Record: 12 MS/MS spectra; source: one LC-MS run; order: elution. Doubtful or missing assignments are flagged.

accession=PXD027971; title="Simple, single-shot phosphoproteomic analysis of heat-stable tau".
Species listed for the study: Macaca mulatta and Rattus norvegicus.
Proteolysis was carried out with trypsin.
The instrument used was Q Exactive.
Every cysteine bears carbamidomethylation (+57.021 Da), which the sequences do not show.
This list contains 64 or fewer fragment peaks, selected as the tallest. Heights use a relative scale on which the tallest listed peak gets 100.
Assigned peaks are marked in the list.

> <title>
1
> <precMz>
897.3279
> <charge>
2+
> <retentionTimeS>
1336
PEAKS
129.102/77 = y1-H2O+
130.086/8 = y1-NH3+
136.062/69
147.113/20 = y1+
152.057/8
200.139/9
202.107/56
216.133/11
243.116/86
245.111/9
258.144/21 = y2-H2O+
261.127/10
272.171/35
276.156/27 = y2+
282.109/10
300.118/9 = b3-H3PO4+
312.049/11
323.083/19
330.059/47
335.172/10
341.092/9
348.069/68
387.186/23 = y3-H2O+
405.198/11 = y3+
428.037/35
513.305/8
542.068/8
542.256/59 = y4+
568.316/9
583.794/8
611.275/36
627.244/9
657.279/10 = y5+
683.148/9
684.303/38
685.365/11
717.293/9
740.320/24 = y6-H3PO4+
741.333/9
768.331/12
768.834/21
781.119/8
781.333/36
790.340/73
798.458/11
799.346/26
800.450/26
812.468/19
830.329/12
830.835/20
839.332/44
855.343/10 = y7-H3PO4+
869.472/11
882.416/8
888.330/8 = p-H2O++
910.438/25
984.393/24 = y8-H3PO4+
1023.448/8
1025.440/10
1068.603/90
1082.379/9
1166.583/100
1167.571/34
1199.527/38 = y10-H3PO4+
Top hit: ET[Phospho]SVSKEDT[Phospho]DHEEK
P(correct): 0.50
Not ruled out: ETS[Phospho]VSKEDT[Phospho]DHEEK (confidence 0.35); ETSVS[Phospho]KEDT[Phospho]DHEEK (confidence 0.05)
The doubt is over which residue is modified.
Protein: PC4 and SFRS1-interacting protein (PSIP1, F6W6Z6)

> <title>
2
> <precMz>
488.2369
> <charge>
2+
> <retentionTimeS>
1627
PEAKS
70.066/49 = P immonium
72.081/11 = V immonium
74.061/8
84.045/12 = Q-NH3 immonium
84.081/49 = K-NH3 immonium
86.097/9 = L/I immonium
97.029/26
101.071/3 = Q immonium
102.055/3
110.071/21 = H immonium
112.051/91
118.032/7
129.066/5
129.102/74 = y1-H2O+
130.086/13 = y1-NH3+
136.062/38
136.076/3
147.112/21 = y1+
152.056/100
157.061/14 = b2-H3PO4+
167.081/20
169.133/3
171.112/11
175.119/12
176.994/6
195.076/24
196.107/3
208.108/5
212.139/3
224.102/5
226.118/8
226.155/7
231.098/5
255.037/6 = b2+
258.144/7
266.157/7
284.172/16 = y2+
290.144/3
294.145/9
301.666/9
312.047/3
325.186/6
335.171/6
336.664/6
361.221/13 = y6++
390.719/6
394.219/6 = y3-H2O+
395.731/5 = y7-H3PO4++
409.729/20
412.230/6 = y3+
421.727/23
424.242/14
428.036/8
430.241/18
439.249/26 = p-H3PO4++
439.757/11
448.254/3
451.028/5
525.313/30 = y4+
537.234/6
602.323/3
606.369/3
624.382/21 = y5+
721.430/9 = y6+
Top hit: SS[Phospho]PVLQHK
P(correct): 0.95
Modifications: phosphorylation on S2; Calculated mass: 974.4586 Da; Precursor mass error: +0.6 ppm

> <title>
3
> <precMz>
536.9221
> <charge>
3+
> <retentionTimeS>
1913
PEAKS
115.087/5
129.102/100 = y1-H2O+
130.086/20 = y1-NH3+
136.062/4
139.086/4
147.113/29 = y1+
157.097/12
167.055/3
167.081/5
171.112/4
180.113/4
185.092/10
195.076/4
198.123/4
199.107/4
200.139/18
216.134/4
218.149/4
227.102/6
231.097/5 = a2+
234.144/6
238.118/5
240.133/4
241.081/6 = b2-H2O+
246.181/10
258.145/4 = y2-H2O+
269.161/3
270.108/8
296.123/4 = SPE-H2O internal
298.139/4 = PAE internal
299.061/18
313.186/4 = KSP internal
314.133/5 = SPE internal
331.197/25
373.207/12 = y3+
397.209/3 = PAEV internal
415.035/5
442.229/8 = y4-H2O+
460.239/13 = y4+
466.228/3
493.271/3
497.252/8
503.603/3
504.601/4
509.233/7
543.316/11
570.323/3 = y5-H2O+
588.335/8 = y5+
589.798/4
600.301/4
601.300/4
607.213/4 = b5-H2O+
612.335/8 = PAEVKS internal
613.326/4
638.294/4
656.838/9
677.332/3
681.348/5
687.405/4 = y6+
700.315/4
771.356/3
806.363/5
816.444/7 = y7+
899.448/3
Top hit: EEAKS[Phospho]PAEVKSPEK
P(correct): 0.75
Not ruled out: SPEKEEAKS[Phospho]PAEVK (confidence 0.15)
Another sequence also explains some of the peaks.

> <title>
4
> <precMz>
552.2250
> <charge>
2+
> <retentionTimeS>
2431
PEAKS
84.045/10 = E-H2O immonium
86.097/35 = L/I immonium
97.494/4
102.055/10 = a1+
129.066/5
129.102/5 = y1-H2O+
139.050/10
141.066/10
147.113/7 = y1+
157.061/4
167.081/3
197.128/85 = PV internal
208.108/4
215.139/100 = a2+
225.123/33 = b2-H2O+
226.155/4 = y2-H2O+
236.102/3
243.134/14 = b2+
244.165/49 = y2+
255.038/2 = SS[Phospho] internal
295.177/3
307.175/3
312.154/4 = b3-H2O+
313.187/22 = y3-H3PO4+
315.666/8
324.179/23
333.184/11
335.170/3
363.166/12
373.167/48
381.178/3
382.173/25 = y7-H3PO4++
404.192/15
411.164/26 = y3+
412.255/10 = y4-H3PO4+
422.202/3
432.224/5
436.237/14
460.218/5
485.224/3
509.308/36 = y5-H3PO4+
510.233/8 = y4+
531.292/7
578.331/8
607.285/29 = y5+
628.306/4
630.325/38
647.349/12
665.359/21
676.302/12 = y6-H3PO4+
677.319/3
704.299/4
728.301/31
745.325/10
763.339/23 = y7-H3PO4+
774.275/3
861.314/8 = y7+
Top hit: ELSS[Phospho]PVS[Phospho]PK
P(correct): 0.95
Modifications: phosphorylation on S4 and phosphorylation on S7; Calculated mass: 1102.4349 Da; Precursor mass error: +0.5 ppm

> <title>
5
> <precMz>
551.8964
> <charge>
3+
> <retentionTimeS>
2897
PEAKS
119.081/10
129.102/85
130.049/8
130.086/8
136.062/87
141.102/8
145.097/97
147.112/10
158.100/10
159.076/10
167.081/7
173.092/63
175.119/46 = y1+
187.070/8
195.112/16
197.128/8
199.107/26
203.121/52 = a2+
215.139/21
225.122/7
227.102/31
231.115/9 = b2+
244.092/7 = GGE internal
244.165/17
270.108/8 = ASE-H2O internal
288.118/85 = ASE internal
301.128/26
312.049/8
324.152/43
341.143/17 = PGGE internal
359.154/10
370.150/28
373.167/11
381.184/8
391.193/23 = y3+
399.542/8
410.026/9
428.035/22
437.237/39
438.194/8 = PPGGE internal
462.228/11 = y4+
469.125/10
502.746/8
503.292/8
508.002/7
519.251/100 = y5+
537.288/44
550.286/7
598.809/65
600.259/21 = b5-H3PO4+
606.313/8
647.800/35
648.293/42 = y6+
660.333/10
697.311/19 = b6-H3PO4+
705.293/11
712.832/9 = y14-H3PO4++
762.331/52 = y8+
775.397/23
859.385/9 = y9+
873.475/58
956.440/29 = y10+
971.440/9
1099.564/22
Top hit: MVYHS[Phospho]PPGGEGASER
P(correct): 0.99
Modifications: phosphorylation on S5; Calculated mass: 1652.6654 Da; Precursor mass error: +1.2 ppm

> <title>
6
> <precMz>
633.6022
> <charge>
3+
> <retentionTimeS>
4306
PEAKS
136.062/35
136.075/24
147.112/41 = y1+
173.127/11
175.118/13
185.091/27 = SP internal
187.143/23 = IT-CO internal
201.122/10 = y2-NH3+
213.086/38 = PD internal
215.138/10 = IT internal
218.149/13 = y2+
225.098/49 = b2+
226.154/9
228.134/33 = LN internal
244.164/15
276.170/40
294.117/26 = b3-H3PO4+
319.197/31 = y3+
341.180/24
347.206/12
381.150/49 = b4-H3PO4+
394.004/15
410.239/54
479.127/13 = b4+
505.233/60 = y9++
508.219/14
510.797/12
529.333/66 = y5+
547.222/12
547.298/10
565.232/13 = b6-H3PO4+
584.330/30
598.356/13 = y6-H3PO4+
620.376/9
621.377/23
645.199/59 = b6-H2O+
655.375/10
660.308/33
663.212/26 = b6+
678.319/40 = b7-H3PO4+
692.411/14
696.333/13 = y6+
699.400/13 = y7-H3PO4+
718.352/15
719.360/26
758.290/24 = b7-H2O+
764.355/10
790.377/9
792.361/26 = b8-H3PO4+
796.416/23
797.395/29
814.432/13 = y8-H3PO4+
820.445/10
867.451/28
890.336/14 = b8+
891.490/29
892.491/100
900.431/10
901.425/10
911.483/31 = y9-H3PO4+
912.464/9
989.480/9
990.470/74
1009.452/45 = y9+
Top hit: SHS[Phospho]SPSLNPDTS[Phospho]PITAK
P(correct): 0.50
Not ruled out: SHSS[Phospho]PSLNPDTS[Phospho]PITAK (confidence 0.45)
The doubt is over which residue is modified.

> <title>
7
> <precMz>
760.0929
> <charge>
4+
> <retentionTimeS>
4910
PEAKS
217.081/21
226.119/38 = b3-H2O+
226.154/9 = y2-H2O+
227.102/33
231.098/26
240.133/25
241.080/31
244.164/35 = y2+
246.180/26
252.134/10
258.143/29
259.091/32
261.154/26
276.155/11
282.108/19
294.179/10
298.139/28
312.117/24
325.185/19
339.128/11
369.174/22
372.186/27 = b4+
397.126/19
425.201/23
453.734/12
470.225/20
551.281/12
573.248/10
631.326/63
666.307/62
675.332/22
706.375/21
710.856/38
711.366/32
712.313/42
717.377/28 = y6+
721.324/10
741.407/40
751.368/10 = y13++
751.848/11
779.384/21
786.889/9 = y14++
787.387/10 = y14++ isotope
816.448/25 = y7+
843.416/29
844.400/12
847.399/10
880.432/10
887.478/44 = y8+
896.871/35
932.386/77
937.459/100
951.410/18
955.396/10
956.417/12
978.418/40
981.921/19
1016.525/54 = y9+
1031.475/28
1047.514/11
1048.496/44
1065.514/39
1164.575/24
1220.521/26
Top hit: ATAQPPTETGES[Phospho]SQAEENIEAVDETKPK
P(correct): 0.30
Not ruled out: ATAQPPTETGESS[Phospho]QAEENIEAVDETKPK (confidence 0.25); ATAQPPT[Phospho]ETGESSQAEENIEAVDETKPK (confidence 0.15); ATAQPPTET[Phospho]GESSQAEENIEAVDETKPK (confidence 0.15)
The doubt is over which residue is modified.

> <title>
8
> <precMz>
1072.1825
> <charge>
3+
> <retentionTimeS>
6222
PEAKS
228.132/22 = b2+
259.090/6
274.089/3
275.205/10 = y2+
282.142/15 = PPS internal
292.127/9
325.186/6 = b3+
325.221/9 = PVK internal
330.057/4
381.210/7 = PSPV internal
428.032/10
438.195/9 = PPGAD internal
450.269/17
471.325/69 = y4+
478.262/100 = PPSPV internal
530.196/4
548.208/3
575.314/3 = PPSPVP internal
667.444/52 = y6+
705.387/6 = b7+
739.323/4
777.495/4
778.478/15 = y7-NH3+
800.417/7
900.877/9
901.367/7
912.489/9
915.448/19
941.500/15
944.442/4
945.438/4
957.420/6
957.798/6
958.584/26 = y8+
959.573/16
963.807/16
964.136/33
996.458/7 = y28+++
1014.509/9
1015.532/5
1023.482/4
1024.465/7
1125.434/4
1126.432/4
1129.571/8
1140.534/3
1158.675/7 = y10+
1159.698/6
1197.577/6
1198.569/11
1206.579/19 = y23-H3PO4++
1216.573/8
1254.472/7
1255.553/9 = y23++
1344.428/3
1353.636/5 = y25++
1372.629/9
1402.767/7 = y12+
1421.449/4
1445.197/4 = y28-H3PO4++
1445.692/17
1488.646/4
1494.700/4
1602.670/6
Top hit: VQPPSPVPPGADVSDS[Phospho]SDDESIYQPVPVKK
P(correct): 0.35
Not ruled out: VQPPSPVPPGADVS[Phospho]DSSDDESIYQPVPVKK (confidence 0.30); VQPPSPVPPGADVSDSS[Phospho]DDESIYQPVPVKK (confidence 0.25)
The doubt is over which residue is modified.

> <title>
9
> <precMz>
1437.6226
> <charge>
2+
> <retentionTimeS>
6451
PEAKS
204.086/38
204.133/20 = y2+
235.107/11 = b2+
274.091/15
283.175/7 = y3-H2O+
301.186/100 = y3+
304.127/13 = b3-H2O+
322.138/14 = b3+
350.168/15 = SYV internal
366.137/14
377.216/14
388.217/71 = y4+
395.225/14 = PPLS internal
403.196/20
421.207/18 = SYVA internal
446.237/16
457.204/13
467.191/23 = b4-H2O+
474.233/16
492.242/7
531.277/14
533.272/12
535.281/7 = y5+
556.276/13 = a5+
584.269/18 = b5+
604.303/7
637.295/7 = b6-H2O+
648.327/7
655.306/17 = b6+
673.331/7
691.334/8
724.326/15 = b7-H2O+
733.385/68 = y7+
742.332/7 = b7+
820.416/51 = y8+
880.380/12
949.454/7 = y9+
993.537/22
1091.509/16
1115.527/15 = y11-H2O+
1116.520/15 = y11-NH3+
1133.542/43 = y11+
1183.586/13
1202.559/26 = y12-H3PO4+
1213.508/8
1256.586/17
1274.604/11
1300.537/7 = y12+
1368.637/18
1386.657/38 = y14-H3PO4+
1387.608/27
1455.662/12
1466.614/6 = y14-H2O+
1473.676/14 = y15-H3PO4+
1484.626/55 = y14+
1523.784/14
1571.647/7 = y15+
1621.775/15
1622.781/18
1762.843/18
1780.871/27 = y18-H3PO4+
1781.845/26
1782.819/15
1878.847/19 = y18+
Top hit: AYSYVASSS[Phospho]PPLSPSS[Phospho]PSESPTFSPGK
P(correct): 0.60
Not ruled out: AYSYVASS[Phospho]SPPLSPSS[Phospho]PSESPTFSPGK (confidence 0.15); AYSYVASSS[Phospho]PPLSPSSPS[Phospho]ESPTFSPGK (confidence 0.05)
The doubt is over which residue is modified.

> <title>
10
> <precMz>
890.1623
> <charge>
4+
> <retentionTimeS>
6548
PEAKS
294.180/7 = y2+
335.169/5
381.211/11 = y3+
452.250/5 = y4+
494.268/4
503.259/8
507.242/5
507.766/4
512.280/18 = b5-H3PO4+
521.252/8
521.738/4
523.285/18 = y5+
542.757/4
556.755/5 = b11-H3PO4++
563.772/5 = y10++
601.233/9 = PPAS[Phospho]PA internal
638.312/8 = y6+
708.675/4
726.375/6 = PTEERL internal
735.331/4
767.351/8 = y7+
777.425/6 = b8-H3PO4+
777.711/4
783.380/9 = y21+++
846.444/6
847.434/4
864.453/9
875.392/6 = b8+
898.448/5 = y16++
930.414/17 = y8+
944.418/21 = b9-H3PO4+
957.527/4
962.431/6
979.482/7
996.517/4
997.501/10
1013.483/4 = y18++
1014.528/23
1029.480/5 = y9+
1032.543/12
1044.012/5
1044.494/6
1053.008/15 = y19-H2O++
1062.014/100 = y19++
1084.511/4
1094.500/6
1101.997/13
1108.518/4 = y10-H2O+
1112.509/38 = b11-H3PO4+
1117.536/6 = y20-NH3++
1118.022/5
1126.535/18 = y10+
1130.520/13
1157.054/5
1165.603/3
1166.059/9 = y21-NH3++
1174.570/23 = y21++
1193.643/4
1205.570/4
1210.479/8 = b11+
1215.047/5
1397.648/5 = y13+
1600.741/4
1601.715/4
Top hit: AKTQT[Phospho]PPAS[Phospho]PAPQPTEERLPSSPVYEDAASFK
P(correct): 0.65
Not ruled out: AKTQT[Phospho]PPASPAPQPT[Phospho]EERLPSSPVYEDAASFK (confidence 0.10); AKT[Phospho]QTPPAS[Phospho]PAPQPTEERLPSSPVYEDAASFK (confidence 0.10); AKTQT[Phospho]PPASPAPQPTEERLPSS[Phospho]PVYEDAASFK (confidence 0.05)
The doubt is over which residue is modified.
Protein: Src substrate cortactin (CTTN, A0A1D5RDP4)

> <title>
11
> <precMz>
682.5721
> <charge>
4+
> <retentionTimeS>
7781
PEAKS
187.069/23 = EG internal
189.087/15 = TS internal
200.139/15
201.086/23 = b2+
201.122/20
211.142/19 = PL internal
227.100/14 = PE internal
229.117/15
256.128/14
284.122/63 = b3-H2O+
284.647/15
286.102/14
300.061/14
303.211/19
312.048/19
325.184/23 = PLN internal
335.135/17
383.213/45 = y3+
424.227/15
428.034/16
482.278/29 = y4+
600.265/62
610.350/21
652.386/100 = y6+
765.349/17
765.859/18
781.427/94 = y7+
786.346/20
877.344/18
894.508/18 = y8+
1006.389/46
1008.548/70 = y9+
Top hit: EATSDPSRT[Phospho]PEEEPLNLEGLVAHR
P(correct): 0.40
Not ruled out: EATSDPS[Phospho]RTPEEEPLNLEGLVAHR (confidence 0.20); EATS[Phospho]DPSRTPEEEPLNLEGLVAHR (confidence 0.15); EAT[Phospho]SDPSRTPEEEPLNLEGLVAHR (confidence 0.10)
The doubt is over which residue is modified.
Protein: Tensin-1 (EGK_04781, G7N8W0)

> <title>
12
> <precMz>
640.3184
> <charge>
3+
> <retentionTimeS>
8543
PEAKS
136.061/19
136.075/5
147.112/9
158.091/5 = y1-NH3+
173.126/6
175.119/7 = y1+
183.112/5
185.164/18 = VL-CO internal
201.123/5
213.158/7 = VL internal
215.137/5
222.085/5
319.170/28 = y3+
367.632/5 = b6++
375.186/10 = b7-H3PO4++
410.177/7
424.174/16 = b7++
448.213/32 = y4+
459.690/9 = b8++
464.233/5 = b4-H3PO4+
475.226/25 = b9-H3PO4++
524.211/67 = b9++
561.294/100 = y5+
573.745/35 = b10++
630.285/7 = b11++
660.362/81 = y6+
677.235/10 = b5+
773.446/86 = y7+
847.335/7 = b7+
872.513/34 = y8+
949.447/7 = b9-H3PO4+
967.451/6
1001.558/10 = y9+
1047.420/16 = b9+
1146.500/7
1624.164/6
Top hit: SRT[Phospho]HDGLAEVLVLESGR
P(correct): 0.70
Not ruled out: S[Phospho]RTHDGLAEVLVLESGR (confidence 0.30)
The doubt is over which residue is modified.
Protein: APC membrane recruitment protein 2 (AMER2, F7HQM9)